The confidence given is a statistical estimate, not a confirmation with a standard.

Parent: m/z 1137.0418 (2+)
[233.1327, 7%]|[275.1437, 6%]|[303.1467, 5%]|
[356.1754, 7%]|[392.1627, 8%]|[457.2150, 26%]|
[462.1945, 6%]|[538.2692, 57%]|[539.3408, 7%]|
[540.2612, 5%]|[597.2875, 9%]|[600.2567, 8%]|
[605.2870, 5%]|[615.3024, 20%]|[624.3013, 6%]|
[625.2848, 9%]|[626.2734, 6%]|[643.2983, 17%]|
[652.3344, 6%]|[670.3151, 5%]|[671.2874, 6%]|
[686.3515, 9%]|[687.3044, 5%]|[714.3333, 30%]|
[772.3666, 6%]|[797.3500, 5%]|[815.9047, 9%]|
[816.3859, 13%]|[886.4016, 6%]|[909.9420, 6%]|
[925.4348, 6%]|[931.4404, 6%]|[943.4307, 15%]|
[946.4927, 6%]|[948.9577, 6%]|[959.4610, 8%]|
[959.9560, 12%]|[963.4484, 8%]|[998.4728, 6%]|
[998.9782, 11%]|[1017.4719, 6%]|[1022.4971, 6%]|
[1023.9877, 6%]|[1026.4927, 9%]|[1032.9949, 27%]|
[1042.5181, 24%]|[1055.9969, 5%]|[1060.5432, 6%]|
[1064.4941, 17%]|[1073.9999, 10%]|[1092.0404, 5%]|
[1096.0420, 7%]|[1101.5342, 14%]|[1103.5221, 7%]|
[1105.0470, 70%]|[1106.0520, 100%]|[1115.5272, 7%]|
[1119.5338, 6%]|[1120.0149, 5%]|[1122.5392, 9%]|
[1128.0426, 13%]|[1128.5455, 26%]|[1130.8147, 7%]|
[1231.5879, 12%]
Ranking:
1. AHFTWATQVGDKVFM[+15.9949]PYMK - 0.99
Mods: oxidation on M15
Mass error: -5.2 ppm
Intensity explained: 54%
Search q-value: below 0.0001
Precursor neutral mass: 2272.069 Da
Interpreted peaks: prec-CH4SO(2+) = 1105.0470; y4 = 538.2692; b6 = 714.3333; y17(2+) = 1032.9949; b4 = 457.2150; prec-NH3(2+) = 1128.5455; b9 = 1042.5181; a5 = 615.3024; b5 = 643.2983; b8 = 943.4307; y18(2+) = 1101.5342; prec-H2O(2+) = 1128.0426; y16(2+) iso1 = 959.9560; y10 = 1231.5879; b17(2+) iso1 = 998.9782; b5-H2O = 625.2848; y14(2+) = 815.9047; int. FM[+15.9949]P = 392.1627; y16(2+) = 959.4610; b3 = 356.1754; b17(2+) = 998.4728; y17-H2O(2+) = 1023.9877; y7 = 931.4404; b8-H2O = 925.4348

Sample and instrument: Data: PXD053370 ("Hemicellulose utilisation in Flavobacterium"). Organism(s): Flavobacterium sp. F52. The sample: strain: DSM2064 (UW101); material: whole cells; medium: minimal A medium with glucose. The protease used was trypsin. The mass spectrometer used for acquisition was Orbitrap Fusion.